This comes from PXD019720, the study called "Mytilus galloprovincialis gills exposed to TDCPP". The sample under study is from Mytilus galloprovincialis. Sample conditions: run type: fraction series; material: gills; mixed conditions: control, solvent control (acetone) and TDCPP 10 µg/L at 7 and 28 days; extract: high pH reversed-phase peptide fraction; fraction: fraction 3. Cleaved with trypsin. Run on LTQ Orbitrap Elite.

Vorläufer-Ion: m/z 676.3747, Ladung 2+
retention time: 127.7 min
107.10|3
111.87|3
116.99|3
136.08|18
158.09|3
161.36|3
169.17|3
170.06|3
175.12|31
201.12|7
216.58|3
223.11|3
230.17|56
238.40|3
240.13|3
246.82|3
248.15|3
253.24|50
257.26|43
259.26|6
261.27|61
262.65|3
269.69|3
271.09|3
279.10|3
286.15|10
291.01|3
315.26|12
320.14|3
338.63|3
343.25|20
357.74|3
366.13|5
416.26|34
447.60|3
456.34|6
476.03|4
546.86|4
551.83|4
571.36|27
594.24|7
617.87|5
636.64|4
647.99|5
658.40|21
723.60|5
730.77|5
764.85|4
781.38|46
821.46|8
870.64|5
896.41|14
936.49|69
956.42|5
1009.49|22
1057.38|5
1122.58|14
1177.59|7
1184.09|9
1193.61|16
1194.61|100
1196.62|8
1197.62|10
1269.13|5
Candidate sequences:
1. [+229.1629]-LLDSYDLQR (99%)
Chemical formula: C57[13C]4H99N14[15N]O19
Calculated monoisotopic mass: 1350.7346 Da
Error: +0.2 ppm
Cleavages seen: 7 of 8
Protein match: Spectrin alpha (MGAL_10B045158, A0A8B6D810)
Taxon: Mytilus galloprovincialis
Neutral mass: 1350.735 Da
Stretches of unproven order: L7-Q8
Peak annotations: 136.08 -> imm Y, 158.09 -> y1-NH3, 175.12 -> y1, 230.17 -> cleaved tag, 286.15 -> y2-NH3, 315.26 -> a1, 343.25 -> b1, 366.13 -> DSY internal, 416.26 -> y3, 456.34 -> b2, 571.36 -> b3, 658.40 -> b4, 781.38 -> y6, 821.46 -> b5, 896.41 -> y7, 936.49 -> b6, 1009.49 -> y8